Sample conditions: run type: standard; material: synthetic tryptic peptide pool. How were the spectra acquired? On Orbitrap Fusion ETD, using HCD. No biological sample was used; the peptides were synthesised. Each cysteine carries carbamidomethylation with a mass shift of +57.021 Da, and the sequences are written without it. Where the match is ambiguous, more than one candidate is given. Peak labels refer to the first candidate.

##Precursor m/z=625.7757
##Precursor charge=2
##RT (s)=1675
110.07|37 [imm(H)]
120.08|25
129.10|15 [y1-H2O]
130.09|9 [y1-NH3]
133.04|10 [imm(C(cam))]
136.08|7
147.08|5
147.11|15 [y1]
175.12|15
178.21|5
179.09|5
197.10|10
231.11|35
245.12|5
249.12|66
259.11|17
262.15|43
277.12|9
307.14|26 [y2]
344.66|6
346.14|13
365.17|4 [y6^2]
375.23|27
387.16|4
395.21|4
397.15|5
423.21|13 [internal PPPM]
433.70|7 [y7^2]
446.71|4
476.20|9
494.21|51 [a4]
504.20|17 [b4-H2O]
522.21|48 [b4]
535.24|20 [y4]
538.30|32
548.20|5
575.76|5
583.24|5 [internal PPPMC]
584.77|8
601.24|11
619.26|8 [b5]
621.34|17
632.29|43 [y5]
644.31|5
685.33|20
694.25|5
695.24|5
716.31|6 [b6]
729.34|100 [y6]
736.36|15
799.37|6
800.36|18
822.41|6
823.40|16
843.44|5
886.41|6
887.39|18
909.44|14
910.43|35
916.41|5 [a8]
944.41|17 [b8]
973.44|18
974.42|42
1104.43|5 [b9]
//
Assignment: (-17.03)-QWSHPPPMCK (confidence 99%)
Modifications: cyclisation to pyroglutamate on the N-terminus
Formula: C56H79N15O14S2
Calculated mass: 1249.5372 Da
Explained intensity: 42%
Stretches of unproven order: Q1-S3, P7-M8
Looks chimeric with: EFSSNM(+15.99)YLSR/2 at m/z 625.28, with y1 175.12, y2 262.15, b2 277.12, y3 375.23, y4 538.30, y5 685.33, y6 799.37, y7 886.41, y8 973.44